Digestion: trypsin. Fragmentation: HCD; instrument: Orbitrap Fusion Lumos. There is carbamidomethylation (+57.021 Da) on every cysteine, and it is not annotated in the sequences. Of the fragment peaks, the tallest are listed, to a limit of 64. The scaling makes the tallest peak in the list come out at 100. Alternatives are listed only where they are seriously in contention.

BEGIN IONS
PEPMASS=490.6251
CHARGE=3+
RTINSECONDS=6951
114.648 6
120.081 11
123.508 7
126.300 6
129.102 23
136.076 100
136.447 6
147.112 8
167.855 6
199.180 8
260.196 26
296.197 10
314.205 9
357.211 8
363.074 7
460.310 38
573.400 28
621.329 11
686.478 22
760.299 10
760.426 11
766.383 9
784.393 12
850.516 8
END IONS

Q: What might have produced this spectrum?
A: KLDYTYLISILK (very strong, 99%)

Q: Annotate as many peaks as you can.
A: imm Y 136.076, y4 460.310, y5 573.400, y2 260.196, y1-H2O 129.102, y6 686.478, b6 784.393, b5 621.329, LIS-H2O internal 296.197, b6-H2O 766.383, LIS internal 314.205, y1 147.112, b3 357.211